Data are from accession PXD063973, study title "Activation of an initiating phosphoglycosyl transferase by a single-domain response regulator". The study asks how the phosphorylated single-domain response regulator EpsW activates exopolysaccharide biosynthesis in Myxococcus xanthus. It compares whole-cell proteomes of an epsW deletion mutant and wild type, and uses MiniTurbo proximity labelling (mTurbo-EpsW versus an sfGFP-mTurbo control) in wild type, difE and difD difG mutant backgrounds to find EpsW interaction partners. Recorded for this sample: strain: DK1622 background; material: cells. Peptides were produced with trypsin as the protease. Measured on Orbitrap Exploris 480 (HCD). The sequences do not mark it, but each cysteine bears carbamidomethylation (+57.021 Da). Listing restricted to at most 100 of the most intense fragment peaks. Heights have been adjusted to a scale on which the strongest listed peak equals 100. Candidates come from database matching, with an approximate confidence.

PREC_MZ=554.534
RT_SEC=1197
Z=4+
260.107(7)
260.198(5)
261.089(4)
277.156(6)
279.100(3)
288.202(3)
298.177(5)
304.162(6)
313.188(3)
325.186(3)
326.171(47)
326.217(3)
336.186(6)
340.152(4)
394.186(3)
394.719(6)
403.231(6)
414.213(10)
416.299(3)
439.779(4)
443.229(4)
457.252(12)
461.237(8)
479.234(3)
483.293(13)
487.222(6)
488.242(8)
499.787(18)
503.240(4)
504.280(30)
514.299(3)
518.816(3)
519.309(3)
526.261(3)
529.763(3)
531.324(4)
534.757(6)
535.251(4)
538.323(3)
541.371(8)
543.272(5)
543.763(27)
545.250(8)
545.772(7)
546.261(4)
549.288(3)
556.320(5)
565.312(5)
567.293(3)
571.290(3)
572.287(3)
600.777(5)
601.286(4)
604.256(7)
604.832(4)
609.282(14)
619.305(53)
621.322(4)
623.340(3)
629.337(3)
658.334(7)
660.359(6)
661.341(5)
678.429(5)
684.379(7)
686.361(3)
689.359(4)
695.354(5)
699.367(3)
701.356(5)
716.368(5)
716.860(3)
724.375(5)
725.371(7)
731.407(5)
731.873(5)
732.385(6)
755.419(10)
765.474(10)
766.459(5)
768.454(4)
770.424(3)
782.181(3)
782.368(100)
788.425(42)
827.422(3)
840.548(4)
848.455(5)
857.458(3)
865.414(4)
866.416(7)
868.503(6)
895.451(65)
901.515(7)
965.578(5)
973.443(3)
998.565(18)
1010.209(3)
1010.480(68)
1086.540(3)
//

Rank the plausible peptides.
LN[Deamidated]HHPVQMQMPIGAEDRLK
Assignment confidence: strong, 90%
Other contenders: none

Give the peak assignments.
788.425 = y7, 543.763 = b9^2+, 499.787 = y9^2+, 998.565 = y9, 609.282 = b10^2+, 414.213 = b7^2+, 901.515 = y8, 534.757 = b9-18^2+, 394.719 = y7^2+, 731.407 = y6, 701.356 = y18^3+, 565.312 = y10^2+, 600.777 = b10-17^2+, 260.198 = y2, 535.251 = b9-17^2+, 531.324 = y4, 503.240 = b4, 325.186 = int(PVQ), 629.337 = y11^2+, 416.299 = y3, 827.422 = b7, 514.299 = y4-17, 699.367 = b6, 526.261 = y18^4+, 770.424 = y7-18